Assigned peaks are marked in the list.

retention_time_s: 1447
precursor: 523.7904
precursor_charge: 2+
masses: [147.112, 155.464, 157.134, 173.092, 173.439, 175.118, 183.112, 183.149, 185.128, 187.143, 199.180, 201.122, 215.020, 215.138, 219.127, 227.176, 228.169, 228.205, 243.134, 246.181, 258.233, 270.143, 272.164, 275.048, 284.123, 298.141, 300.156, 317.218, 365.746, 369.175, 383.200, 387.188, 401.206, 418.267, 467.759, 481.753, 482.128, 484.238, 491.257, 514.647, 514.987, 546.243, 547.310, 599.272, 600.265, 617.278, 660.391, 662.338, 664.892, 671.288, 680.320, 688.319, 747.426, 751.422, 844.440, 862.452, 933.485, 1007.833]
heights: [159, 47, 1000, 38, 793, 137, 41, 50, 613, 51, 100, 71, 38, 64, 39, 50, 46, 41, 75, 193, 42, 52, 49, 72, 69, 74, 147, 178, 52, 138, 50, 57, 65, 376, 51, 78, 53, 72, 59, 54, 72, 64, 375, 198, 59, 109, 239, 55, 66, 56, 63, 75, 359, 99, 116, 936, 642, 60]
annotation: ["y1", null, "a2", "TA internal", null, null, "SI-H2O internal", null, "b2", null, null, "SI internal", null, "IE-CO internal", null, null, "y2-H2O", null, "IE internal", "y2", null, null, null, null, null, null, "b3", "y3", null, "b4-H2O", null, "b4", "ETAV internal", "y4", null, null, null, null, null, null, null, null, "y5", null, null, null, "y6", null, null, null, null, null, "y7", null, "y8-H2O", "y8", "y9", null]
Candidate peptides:
#1 LADSIETAVK: 99%
Calculated monoisotopic mass: 1045.5655 Da
Matched intensity: 65%
Cleavages seen: 9 of 9
Protein: UvrABC system protein A (uvrA, Q180Q9)
Position in protein: 218-227
Taxon: Clostridioides difficile
Neutral mass: 1045.566 Da
Order taken from the database: none

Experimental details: Taxon: Clostridioides difficile 630. Digestion of the proteins employed trypsin. The mass spectrometer used was Orbitrap Fusion, with HCD as the fragmentation method.